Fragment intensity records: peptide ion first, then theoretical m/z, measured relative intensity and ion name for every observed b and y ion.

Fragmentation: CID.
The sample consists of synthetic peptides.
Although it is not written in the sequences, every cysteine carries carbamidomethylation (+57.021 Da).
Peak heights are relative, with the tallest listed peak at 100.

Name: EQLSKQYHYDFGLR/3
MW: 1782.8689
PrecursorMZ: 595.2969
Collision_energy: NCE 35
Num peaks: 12
454.225 3 y7++
492.293 6 y4
507.754 2 b8++
535.756 2 y8++
586.320 3 b5
589.285 100 b9++
607.320 3 y5
646.799 2 b10++
663.833 2 y10++
707.349 9 y11++
763.891 12 y12++
770.383 7 y6

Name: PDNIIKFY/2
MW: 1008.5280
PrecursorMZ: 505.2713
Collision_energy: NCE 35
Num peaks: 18
182.081 56 y1
213.087 31 b2
327.130 53 b3
329.150 84 y2
341.200 9 b6++
342.210 3 y5++
399.231 2 y6++
414.734 100 b7++
440.214 82 b4
456.745 8 y7++
457.245 66 y3
553.298 65 b5
570.329 99 y4
681.393 44 b6
683.413 23 y5
797.456 59 y6
828.461 74 b7
912.483 26 y7

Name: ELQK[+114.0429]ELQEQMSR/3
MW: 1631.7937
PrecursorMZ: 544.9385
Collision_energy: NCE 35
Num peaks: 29
175.119 8 y1
197.099 6 y3++
243.134 6 b2
261.129 6 y4++
262.151 30 y2
325.650 13 y5++
371.193 18 b3
371.690 9 b5++
389.679 40 y6++
393.191 37 y3
428.232 9 b6++
446.221 34 y7++
492.261 11 b7++
510.743 47 y8++
521.250 53 y4
556.783 5 b8++
613.330 13 b4
620.812 8 b9++
631.812 100 y9++
650.293 86 y5
686.332 8 b10++
695.841 31 y10++
729.848 6 b11++
742.373 8 b5
752.383 1 y11++
778.351 38 y6
855.457 3 b6
891.435 3 y7
983.516 1 b7

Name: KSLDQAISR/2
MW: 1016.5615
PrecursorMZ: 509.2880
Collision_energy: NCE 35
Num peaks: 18
175.119 3 y1
216.134 2 b2
262.151 7 y2
329.218 2 b3
375.235 5 y3
401.725 1 y7++
422.232 1 b8++
444.245 36 b4
445.241 8 y8++
446.272 14 y4
572.304 1 b5
574.331 60 y5
643.341 2 b6
689.358 23 y6
756.425 7 b7
802.442 31 y7
843.457 3 b8
889.474 100 y8

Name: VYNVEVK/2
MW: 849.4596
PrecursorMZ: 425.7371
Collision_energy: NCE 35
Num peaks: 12
147.113 2 y1
246.181 10 y2
263.139 27 b2
375.224 4 y3
376.203 3 y6++
377.182 7 b3
474.292 10 y4
476.250 2 b4
588.335 100 y5
605.293 5 b5
704.361 2 b6
751.398 18 y6

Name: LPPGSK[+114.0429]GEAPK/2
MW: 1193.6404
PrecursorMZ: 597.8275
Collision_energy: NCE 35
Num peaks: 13
211.144 6 b2
244.166 4 y2
315.203 3 y3
372.206 1 y6++
492.759 59 y9++
501.267 3 y5
541.285 100 y10++
694.388 2 b6
830.437 1 y7
880.452 4 b8
887.458 3 y8
951.489 6 b9
984.511 52 y9

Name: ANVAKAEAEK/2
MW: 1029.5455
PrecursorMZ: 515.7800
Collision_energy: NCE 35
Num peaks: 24
147.113 2 y1
186.087 48 b2
274.140 2 y5++
276.155 4 y2
285.156 40 b3
338.187 5 y6++
342.687 3 b7++
347.193 26 y3
356.193 16 b4
373.706 5 y7++
378.206 1 b8++
423.240 57 y8++
442.727 4 b9++
476.235 15 y4
480.261 29 y9++
484.288 19 b5
547.272 65 y5
555.325 8 b6
675.367 46 y6
684.367 28 b7
746.404 100 y7
755.405 5 b8
845.473 33 y8
884.447 24 b9

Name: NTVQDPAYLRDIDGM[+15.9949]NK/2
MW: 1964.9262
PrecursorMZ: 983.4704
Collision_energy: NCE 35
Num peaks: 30
315.166 4 b3
443.225 2 b4
465.213 29 y4
558.252 20 b5
580.240 3 y5
620.803 2 y10++
693.324 9 y6
704.848 100 y12++
726.342 1 b7
762.362 4 y13++
808.351 4 y7
826.391 5 y14++
853.396 1 b15++
875.925 8 y15++
889.405 4 b8
910.418 5 b16++
926.449 6 y16++
964.452 6 y8
1002.489 2 b9
1077.536 5 y9
1158.590 4 b10
1240.599 5 y10
1273.617 15 b11
1386.701 7 b12
1408.689 91 y12
1501.728 54 b13
1523.716 5 y13
1558.750 2 b14
1651.774 2 y14
1705.785 3 b15

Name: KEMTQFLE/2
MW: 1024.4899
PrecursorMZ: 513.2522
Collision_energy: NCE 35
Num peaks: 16
148.060 9 y1
258.145 2 b2
261.145 26 y2
309.649 2 b5++
383.184 10 b6++
389.185 17 b3
408.213 24 y3
439.726 57 b7++
490.233 25 b4
536.271 8 y4
618.292 29 b5
637.319 11 y5
765.360 45 b6
768.360 4 y6
878.444 100 b7
897.402 3 y7

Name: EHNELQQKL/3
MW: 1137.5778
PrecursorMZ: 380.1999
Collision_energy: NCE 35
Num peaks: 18
132.102 4 y1
194.631 2 y3++
255.601 2 b4++
258.661 17 y4++
260.197 6 y2
267.109 1 b2
312.143 54 b5++
315.203 9 y5++
388.255 36 y3
436.745 3 y7++
440.201 4 b7++
504.249 17 b8++
505.275 10 y8++
510.194 36 b4
516.314 100 y4
623.278 13 b5
751.337 1 b6
879.396 2 b7

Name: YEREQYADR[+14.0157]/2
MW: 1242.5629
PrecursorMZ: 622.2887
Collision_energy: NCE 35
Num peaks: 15
189.135 20 y1
293.113 3 b2
304.162 2 y2
375.199 4 y3
449.214 5 b3
476.236 41 y7++
538.262 8 y4
540.757 2 y8++
578.257 6 b4
666.321 6 y5
706.315 5 b5
795.363 12 y6
869.379 5 b6
940.416 8 b7
1055.443 100 b8

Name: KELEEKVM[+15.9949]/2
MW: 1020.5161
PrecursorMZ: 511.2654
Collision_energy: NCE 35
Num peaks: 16
166.053 15 y1
258.145 9 b2
265.122 9 y2
326.155 3 y5++
371.229 8 b3
393.217 11 y3
428.742 7 b7++
447.218 16 y7++
500.271 24 b4
522.259 24 y4
629.314 7 b5
651.302 35 y5
757.409 9 b6
764.386 88 y6
856.477 23 b7
893.428 100 y7

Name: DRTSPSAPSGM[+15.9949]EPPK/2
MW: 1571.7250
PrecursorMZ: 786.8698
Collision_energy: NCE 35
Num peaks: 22
244.166 5 y2
341.218 51 y3
460.215 7 b4
465.223 2 y9++
470.261 2 y4
600.782 5 y12++
616.764 5 b12++
644.300 7 b6
651.306 2 y13++
674.318 2 y6
713.817 5 b14++
715.337 47 b7
729.356 100 y14++
858.403 28 y8
899.422 5 b9
929.440 7 y9
956.443 2 b10
1103.479 7 b11
1113.525 9 y11
1232.521 77 b12
1301.604 5 y13
1329.574 2 b13

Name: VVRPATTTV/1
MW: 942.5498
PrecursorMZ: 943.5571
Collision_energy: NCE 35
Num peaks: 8
355.245 19 b3
523.335 2 b5
589.319 18 y6
624.383 2 b6
725.430 3 b7
745.420 4 y7
826.478 10 b8
844.489 100 y8